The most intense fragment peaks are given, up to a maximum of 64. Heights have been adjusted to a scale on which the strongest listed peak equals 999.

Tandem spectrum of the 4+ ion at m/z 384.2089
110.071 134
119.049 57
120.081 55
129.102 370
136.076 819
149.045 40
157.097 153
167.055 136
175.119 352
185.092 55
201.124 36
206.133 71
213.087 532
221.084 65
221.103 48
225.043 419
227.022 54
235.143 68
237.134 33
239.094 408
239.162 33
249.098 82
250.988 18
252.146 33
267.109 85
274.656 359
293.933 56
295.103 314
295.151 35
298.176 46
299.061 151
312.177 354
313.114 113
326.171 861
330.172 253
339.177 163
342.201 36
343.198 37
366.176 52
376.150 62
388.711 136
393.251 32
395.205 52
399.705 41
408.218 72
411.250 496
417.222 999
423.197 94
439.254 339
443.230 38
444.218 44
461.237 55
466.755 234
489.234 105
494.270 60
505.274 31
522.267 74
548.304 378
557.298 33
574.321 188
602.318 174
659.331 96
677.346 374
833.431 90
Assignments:
- y1 +R, 175.119
- y2 +H, 312.177
- y3 +V, 411.250
- y4 +H, 548.304
- y4(2+), 274.656
- y5 +E, 677.346
- y5(2+), 339.177
- y6(2+) +V, 388.711
- y7 +G, 833.431
- y7(2+), 417.222
- y8(2+) +V, 466.755
- b2 +PD, 213.087
- b3 +L, 326.171
- b4 +I, 439.254
- b5 +Y, 602.318
- y2-17, 295.151
- y5-18, 659.331
- y5-18(2+), 330.172
- y7-18(2+), 408.218
- a2, 185.092
- a3, 298.176
- a5, 574.321
- internal VG-28, 129.102
- internal VG, 157.097
- internal HV, 237.134
- internal EH-18, 249.098
- internal EH, 267.109
- internal DLI, 342.201
- internal VEH, 366.176
- internal GVEH, 423.197
- imm(H), 110.071
- imm(Y), 136.076
Peptide matches:
1. PDLIYVGVEHVHR | very high, 99%
Calculated monoisotopic mass: 1532.8100 Da
Mass error: -2.3 ppm
Bond coverage: 11 of 12
From protein: Zinc finger protein 280A (ZNF280A, P59817)
Position in protein: 30-42
Neutral mass: 1532.806 Da
Order taken from the database: P1-D2

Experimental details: Biological source: Homo sapiens. MS/MS fragmentation: HCD.